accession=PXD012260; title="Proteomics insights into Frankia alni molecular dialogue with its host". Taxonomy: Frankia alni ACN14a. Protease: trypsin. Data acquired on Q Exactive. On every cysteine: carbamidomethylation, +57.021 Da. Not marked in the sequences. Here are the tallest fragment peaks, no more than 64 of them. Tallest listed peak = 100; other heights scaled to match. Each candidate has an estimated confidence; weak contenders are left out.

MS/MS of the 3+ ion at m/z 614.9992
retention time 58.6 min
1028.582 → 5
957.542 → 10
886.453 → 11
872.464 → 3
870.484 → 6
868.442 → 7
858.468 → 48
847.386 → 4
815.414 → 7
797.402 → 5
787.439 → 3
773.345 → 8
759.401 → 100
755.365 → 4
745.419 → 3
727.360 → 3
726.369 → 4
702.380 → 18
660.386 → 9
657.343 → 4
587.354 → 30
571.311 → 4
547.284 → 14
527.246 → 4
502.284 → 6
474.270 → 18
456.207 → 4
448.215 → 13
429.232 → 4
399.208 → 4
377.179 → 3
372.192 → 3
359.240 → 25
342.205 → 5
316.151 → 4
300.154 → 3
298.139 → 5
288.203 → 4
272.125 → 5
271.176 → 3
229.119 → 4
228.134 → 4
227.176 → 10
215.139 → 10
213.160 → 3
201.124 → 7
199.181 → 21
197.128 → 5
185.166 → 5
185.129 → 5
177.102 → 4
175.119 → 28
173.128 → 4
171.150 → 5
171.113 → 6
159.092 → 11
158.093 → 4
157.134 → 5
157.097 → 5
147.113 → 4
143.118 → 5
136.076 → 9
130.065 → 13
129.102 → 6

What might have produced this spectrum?
LLDSLDSAAVVGDLDALR - 99%

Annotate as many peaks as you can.
- 129.102: VG-CO internal
- 143.118: AV-CO internal
- 157.097: VG internal
- 157.134: AL-CO internal
- 158.093: y1-NH3
- 171.113: AV internal
- 173.128: SL-CO internal
- 175.119: y1
- 185.129: AL internal
- 199.181: a2
- 201.124: SL internal
- 227.176: b2
- 229.119: LD internal
- 271.176: y2-NH3
- 272.125: VGD internal
- 288.203: y2
- 298.139: LDS-H2O internal
- 300.154: LDA internal
- 316.151: LDS internal
- 342.205: b3
- 359.240: y3
- 429.232: b4
- 474.270: y4
- 587.354: y5
- 657.343: b6
- 702.380: y6
- 726.369: b7-H2O
- 759.401: y7
- 797.402: b8-H2O
- 815.414: b8
- 858.468: y8
- 868.442: b9-H2O
- 886.453: b9
- 957.542: y9
- 1028.582: y10